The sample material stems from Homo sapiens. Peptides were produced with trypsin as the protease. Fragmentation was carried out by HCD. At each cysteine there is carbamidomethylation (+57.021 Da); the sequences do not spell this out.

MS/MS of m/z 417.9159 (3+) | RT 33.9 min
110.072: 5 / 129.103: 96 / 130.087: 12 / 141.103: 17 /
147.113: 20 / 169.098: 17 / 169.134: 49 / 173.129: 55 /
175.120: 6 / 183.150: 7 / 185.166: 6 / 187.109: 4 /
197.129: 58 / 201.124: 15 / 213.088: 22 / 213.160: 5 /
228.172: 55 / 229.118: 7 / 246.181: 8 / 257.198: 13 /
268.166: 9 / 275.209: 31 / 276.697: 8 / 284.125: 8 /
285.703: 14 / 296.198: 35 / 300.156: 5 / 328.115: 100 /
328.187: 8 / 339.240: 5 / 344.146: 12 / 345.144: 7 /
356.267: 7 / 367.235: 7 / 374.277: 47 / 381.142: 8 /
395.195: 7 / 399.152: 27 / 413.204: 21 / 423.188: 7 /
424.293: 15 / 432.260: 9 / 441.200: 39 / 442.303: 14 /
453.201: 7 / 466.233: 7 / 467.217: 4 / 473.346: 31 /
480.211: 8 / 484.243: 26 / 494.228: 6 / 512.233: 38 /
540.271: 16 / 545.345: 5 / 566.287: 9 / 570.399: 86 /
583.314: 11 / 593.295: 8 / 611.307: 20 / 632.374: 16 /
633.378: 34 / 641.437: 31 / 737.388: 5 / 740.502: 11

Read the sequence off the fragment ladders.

The precursor at m/z 417.9159, charge 3+, has a neutral mass of 1250.726 Da.

y ions read from the C-terminal end; the starting point is water plus a proton (19.018):
y1 147.113: +128.095 = K
y2 275.209: +128.096 = K
y3 374.277: +99.068 = V
y4 473.346: +99.069 = V
y5 570.399: +97.053 = P
y6 641.437: +71.038 = A
y7 740.502: +99.065 = V
Last y ion to MH+: 511.23 = an unread stretch

b ladder, read from the N-terminal end, beginning with a proton (1.007):
b2 169.098: +168.091 = possibly A + P
b3 284.125: +115.027 = D
b4 399.152: +115.027 = D
b5 512.233: +113.081 = L/I
b6 611.307: +99.074 = V

The steps fix (168.091 Da)DDLVAPVVKK, where a mass stands for residues that they leave open. Any L could be I.

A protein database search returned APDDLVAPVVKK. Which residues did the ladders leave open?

168.091 = AP (calculated 168.090)
Whole peptide: calculated 1250.723 Da, measured 1250.726.

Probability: 99%
Identified fragments: 328.115 is int. PDD, 129.103 is y1-18, 570.399 is y5, 374.277 is y3, 441.200 is int. PDDL, 512.233 is b5, 296.198 is int. PVV, 275.209 is y2, 473.346 is y4, 641.437 is y6, 399.152 is b4, 484.243 is a5, 147.113 is y1, 611.307 is b6, 141.103 is a2, 169.098 is b2, 540.271 is int. PDDLV, 424.293 is int. PVVK, 285.703 is y5(2+), 257.198 is y2-18, 344.146 is int. DDL, 130.087 is y1-17, 583.314 is a6, 740.502 is y7, 268.166 is int. VAP, 328.187 is int. DLV, 593.295 is b6-18, 284.125 is b3, 381.142 is b4-18, 367.235 is int. VAPV, 356.267 is y3-18, 494.228 is b5-18